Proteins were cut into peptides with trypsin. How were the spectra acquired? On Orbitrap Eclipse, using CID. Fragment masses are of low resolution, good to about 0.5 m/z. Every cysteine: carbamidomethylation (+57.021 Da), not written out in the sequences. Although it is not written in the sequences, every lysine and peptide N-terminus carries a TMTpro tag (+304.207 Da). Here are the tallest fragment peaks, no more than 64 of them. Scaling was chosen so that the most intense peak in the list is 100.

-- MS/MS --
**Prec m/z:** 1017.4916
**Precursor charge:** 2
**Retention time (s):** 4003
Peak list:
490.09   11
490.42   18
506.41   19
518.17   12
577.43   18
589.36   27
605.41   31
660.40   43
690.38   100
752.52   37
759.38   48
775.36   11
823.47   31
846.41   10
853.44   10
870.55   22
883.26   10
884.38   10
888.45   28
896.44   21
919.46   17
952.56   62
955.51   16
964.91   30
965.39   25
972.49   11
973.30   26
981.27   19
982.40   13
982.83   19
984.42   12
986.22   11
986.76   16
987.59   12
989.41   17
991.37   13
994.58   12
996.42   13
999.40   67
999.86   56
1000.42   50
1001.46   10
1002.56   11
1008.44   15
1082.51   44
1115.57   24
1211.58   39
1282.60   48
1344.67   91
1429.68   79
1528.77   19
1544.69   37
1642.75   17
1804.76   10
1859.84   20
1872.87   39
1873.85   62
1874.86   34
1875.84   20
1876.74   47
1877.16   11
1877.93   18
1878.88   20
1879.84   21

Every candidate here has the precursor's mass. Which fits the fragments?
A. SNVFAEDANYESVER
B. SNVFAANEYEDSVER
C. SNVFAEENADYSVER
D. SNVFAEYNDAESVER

Choose D, SNVFAEYNDAESVER.

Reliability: firm
Peak assignments:
690.38  y6
1344.67  b9
1429.68  y12
952.56  b6
1282.60  y11
1082.51  y9
1211.58  y10
752.52  b4
1544.69  b11
605.41  b3
823.47  b5
1115.57  b7
1859.84  b14
1528.77  y13
506.41  b2
490.42  y4
577.43  a3
1642.75  y14
919.46  y8
1008.44  precursor-H2O(2+)